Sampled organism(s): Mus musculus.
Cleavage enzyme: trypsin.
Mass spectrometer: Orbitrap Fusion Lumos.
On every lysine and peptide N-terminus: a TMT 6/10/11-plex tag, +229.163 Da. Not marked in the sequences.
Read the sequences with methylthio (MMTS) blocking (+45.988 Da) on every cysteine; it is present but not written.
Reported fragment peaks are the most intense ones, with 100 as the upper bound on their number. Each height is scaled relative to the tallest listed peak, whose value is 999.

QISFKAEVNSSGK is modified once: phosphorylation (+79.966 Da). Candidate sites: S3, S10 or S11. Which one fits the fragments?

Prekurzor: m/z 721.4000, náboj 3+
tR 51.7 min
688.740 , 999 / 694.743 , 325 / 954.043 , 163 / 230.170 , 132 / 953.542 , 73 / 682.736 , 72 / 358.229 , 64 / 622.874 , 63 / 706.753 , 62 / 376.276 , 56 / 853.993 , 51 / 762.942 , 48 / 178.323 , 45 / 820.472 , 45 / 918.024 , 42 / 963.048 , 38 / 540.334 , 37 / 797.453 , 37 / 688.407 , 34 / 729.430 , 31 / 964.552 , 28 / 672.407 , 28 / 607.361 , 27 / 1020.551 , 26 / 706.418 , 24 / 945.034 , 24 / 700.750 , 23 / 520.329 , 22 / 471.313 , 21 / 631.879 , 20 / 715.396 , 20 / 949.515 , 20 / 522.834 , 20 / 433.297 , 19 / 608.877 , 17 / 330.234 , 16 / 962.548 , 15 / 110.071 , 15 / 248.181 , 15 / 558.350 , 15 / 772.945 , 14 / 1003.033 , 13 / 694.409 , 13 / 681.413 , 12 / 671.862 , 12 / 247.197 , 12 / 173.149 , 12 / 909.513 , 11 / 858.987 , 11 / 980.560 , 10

The answer is S3, corresponding to QIS(ph)FKAEVNSSGK. The fragment evidence, y(4) at 607.361, y(10) 2+ at 762.942 and y(6) at 820.472, agrees with S3 but not with S10. A modification at S3 accounts for y(4) at 607.361, y(10) 2+ at 762.942 and y(6) at 820.472, whereas one at S11 does not.

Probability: 0.99
Peak labels: 230.170: whole tag, 330.234: a(1), 358.229: b(1), 376.276: y(1), 433.297: y(2), 471.313: b(2), 520.329: y(3), 522.834: b(5)-H3PO4 2+, 540.334: b(3)-H3PO4, 558.350: b(6)-H3PO4 2+, 607.361: y(4), 622.874: b(7)-H3PO4 2+, 671.862: b(7) 2+, 672.407: b(8)-H3PO4 2+, 688.740: precursor-H3PO4 3+, 715.396: precursor-H2O 3+, 729.430: b(9)-H3PO4 2+, 762.942: y(10) 2+, 772.945: b(10)-H3PO4 2+, 797.453: y(11)-H3PO4 2+, 820.472: y(6), 853.993: y(12)-H3PO4 2+, 949.515: y(7), 1020.551: y(8)